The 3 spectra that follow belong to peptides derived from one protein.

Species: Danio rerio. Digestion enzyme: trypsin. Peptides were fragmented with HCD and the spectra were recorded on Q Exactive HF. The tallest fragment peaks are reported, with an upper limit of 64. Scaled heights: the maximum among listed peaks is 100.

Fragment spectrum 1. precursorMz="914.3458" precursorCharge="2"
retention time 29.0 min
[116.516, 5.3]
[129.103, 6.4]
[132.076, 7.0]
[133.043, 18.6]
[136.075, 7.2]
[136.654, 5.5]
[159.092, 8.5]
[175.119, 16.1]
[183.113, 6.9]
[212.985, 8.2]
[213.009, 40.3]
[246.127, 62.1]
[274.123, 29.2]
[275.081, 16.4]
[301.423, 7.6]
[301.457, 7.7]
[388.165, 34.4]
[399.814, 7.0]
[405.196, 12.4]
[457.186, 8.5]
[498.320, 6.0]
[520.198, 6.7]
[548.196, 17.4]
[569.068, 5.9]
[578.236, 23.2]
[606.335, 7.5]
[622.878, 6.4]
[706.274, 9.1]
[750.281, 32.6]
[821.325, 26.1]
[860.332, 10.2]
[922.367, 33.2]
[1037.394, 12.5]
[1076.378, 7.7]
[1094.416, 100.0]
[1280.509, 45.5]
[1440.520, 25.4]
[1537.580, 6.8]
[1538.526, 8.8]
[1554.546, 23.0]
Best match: C(+57.02)LNC(+57.02)WGDTAGDNC(+57.02)ER (near certain)
Fragment assignments:
[116.516, 5.3] "none"
[129.103, 6.4] "none"
[132.076, 7.0] "none"
[133.043, 18.6] "a1"
[136.075, 7.2] "none"
[136.654, 5.5] "none"
[159.092, 8.5] "imm W"
[175.119, 16.1] "y1"
[183.113, 6.9] "none"
[212.985, 8.2] "none"
[213.009, 40.3] "none"
[246.127, 62.1] "a2"
[274.123, 29.2] "b2"
[275.081, 16.4] "int(NC(+57.02))"
[301.423, 7.6] "none"
[301.457, 7.7] "none"
[388.165, 34.4] "b3"
[399.814, 7.0] "none"
[405.196, 12.4] "none"
[457.186, 8.5] "none"
[498.320, 6.0] "none"
[520.198, 6.7] "a4"
[548.196, 17.4] "b4"
[569.068, 5.9] "none"
[578.236, 23.2] "y4"
[606.335, 7.5] "none"
[622.878, 6.4] "none"
[706.274, 9.1] "none"
[750.281, 32.6] "y6"
[821.325, 26.1] "y7"
[860.332, 10.2] "none"
[922.367, 33.2] "y8"
[1037.394, 12.5] "y9"
[1076.378, 7.7] "none"
[1094.416, 100.0] "y10"
[1280.509, 45.5] "y11"
[1440.520, 25.4] "y12"
[1537.580, 6.8] "none"
[1538.526, 8.8] "none"
[1554.546, 23.0] "y13"

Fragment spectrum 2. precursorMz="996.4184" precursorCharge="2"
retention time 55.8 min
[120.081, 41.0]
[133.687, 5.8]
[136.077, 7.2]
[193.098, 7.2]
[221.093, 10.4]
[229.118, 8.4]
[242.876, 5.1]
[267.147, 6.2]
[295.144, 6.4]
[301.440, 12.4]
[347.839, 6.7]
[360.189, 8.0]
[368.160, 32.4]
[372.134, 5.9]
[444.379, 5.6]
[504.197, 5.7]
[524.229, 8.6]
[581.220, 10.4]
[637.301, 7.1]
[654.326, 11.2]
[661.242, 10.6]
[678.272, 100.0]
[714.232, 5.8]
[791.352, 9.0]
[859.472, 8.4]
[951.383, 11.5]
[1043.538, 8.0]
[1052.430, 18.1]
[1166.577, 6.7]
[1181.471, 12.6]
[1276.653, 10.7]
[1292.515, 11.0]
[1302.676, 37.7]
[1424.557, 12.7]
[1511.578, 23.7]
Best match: GYFLSDQETC(+57.02)LPC(+57.02)NC(+57.02)K (near certain)
Fragment assignments:
[120.081, 41.0] "imm F"
[133.687, 5.8] "none"
[136.077, 7.2] "imm Y"
[193.098, 7.2] "a2"
[221.093, 10.4] "b2"
[229.118, 8.4] "none"
[242.876, 5.1] "none"
[267.147, 6.2] "none"
[295.144, 6.4] "none"
[301.440, 12.4] "none"
[347.839, 6.7] "none"
[360.189, 8.0] "none"
[368.160, 32.4] "b3"
[372.134, 5.9] "int(PC(+57.02)N)"
[444.379, 5.6] "none"
[504.197, 5.7] "none"
[524.229, 8.6] "none"
[581.220, 10.4] "y4"
[637.301, 7.1] "none"
[654.326, 11.2] "none"
[661.242, 10.6] "y5-NH3"
[678.272, 100.0] "y5"
[714.232, 5.8] "none"
[791.352, 9.0] "y6"
[859.472, 8.4] "none"
[951.383, 11.5] "y7"
[1043.538, 8.0] "none"
[1052.430, 18.1] "y8"
[1166.577, 6.7] "none"
[1181.471, 12.6] "y9"
[1276.653, 10.7] "none"
[1292.515, 11.0] "y10-NH3"
[1302.676, 37.7] "none"
[1424.557, 12.7] "y11"
[1511.578, 23.7] "y12"

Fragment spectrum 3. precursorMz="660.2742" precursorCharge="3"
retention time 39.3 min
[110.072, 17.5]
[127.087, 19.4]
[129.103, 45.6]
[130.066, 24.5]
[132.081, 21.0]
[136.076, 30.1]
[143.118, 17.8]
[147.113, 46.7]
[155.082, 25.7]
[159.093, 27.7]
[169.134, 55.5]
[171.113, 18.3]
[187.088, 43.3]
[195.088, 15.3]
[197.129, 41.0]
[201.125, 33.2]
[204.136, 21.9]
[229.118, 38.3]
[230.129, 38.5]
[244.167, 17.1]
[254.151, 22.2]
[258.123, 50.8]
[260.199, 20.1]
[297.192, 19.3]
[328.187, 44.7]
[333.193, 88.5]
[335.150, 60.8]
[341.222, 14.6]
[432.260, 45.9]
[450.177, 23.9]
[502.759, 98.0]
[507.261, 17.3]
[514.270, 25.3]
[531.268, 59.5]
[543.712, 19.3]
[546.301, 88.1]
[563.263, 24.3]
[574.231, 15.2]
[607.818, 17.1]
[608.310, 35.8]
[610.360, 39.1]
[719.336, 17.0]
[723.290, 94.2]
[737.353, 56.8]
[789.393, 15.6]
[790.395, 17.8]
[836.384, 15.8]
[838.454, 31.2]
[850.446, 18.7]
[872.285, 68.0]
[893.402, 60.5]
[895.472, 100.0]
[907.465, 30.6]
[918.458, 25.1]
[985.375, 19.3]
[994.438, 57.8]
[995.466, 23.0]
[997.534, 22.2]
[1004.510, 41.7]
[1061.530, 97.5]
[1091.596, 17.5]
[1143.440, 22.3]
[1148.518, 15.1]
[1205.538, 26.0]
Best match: GHADSC(+57.02)EDITGIC(+57.02)IDC(+57.02)R (near certain)
Fragment assignments:
[110.072, 17.5] "imm H"
[127.087, 19.4] "none"
[129.103, 45.6] "none"
[130.066, 24.5] "none"
[132.081, 21.0] "none"
[136.076, 30.1] "none"
[143.118, 17.8] "none"
[147.113, 46.7] "none"
[155.082, 25.7] "none"
[159.093, 27.7] "none"
[169.134, 55.5] "none"
[171.113, 18.3] "none"
[187.088, 43.3] "none"
[195.088, 15.3] "b2"
[197.129, 41.0] "none"
[201.125, 33.2] "none"
[204.136, 21.9] "none"
[229.118, 38.3] "none"
[230.129, 38.5] "none"
[244.167, 17.1] "none"
[254.151, 22.2] "none"
[258.123, 50.8] "none"
[260.199, 20.1] "none"
[297.192, 19.3] "none"
[328.187, 44.7] "none"
[333.193, 88.5] "none"
[335.150, 60.8] "y2"
[341.222, 14.6] "none"
[432.260, 45.9] "none"
[450.177, 23.9] "y3"
[502.759, 98.0] "none"
[507.261, 17.3] "none"
[514.270, 25.3] "none"
[531.268, 59.5] "none"
[543.712, 19.3] "b10++"
[546.301, 88.1] "none"
[563.263, 24.3] "y4"
[574.231, 15.2] "none"
[607.818, 17.1] "none"
[608.310, 35.8] "none"
[610.360, 39.1] "none"
[719.336, 17.0] "none"
[723.290, 94.2] "y5"
[737.353, 56.8] "none"
[789.393, 15.6] "none"
[790.395, 17.8] "none"
[836.384, 15.8] "y6"
[838.454, 31.2] "none"
[850.446, 18.7] "none"
[872.285, 68.0] "b8"
[893.402, 60.5] "y7"
[895.472, 100.0] "none"
[907.465, 30.6] "none"
[918.458, 25.1] "none"
[985.375, 19.3] "b9"
[994.438, 57.8] "y8"
[995.466, 23.0] "none"
[997.534, 22.2] "none"
[1004.510, 41.7] "none"
[1061.530, 97.5] "none"
[1091.596, 17.5] "none"
[1143.440, 22.3] "b11"
[1148.518, 15.1] "none"
[1205.538, 26.0] "y10-NH3"

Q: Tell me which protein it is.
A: Laminin alpha 4 (lama4, Q2TJF5).